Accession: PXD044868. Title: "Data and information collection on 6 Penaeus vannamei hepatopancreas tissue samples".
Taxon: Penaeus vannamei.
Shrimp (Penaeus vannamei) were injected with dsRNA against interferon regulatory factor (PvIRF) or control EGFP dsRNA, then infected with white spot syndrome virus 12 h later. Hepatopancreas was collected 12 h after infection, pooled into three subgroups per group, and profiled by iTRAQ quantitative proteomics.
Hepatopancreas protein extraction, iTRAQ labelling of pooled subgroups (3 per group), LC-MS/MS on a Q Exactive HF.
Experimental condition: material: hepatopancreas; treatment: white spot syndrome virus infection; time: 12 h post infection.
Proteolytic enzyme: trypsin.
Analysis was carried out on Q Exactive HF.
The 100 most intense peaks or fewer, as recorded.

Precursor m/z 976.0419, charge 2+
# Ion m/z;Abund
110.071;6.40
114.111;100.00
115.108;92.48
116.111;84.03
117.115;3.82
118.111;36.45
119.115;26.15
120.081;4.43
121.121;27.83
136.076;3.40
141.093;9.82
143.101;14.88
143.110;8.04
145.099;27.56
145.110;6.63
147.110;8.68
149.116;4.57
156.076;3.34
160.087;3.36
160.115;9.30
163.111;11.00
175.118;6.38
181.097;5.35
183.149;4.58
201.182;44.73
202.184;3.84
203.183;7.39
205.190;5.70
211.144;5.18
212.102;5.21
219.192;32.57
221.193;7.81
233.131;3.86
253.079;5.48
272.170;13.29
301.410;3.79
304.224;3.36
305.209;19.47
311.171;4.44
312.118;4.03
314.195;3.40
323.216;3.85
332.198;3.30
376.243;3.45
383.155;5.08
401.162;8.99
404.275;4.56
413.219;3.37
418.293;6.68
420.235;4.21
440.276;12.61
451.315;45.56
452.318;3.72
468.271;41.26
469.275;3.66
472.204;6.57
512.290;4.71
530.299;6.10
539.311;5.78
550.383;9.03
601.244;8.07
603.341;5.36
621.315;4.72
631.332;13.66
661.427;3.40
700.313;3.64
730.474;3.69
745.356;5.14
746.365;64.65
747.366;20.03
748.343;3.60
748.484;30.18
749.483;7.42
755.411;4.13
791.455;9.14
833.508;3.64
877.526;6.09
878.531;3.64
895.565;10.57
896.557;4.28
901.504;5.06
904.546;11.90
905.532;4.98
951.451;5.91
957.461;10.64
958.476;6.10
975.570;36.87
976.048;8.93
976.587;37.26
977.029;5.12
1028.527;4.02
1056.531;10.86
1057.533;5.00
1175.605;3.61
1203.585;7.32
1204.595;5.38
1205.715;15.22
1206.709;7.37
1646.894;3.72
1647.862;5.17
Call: [iTRAQ8plex]-YYDPNVFPTVK[iTRAQ8plex] (99%)
Molecular formula: C79[13C]14H139N19[15N]2O24
Monoisotopic mass: 1950.0712 Da
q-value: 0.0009
Protein match: Coatomer subunit zeta (C7M84_009459, A0A423T6N4)
Protein positions: 29-39
Protein's organism: Penaeus vannamei
Neutral mass: 1950.069 Da
Residues the ladder does not order: P4-N5, P8-T9
Ion assignments:
451.315: y1
550.383: y2
748.484: y4
895.565: y5
1205.715: y8
468.271: b1
631.332: b2
746.365: b3
957.461: b5
1056.531: b6
1203.585: b7
730.474: y4-H2O
877.526: y5-H2O
440.276: a1
603.341: a2
1028.527: a6
1175.605: a7
311.171: internal-PNV
136.076: imm Y
305.209: intact tag
114.111: reporter
115.108: reporter
116.111: reporter
117.115: reporter
118.111: reporter
119.115: reporter
121.121: reporter
452.318: y1 isotope
469.275: b1 isotope
747.366: b3 isotope
749.483: y4 isotope
878.531: y5-H2O isotope
1057.533: b6 isotope
1204.595: b7 isotope
1206.709: y8 isotope